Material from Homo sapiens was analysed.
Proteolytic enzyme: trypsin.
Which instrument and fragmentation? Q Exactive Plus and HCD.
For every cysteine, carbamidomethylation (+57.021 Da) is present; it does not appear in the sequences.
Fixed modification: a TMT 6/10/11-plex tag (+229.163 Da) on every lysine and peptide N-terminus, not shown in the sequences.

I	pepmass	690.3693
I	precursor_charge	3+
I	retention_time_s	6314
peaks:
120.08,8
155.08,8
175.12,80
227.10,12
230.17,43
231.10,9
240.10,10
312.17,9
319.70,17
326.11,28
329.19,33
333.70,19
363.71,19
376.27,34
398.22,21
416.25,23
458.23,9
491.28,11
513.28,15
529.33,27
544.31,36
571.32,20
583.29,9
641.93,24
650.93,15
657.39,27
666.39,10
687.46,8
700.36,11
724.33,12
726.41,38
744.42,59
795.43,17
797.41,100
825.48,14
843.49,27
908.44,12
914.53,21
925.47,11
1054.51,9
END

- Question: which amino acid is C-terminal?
  Arginine, written R.

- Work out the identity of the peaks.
  175.12 y1 +R | 329.19 y3 +GP | 458.23 y4 +E | 571.32 y5 +L | 700.36 y6 +E | 797.41 y7 +P | 925.47 y8 +Q | 1054.51 y9 +E | 416.25 b1 +W | 544.31 b2 +Q | 657.39 b3 +L | 744.42 b4 +S | 843.49 b5 +V | 914.53 b6 +A | 312.17 y3-NH3 | 908.44 y8-NH3 | 726.41 b4-H2O | 825.48 b5-H2O | 155.08 GP internal | 227.10 PE internal | 231.10 TE internal | 230.17 tag ion

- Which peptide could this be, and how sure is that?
  WQLSVATEQPELEGPR
Estimated confidence: almost certain
Could also be: none

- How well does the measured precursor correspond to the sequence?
  Theory gives m/z 690.3670; the error is then +3.3 ppm.

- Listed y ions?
  y1, y3, y4, y5, y6, y7, y8 and y9.

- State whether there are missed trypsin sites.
  No missed cleavages.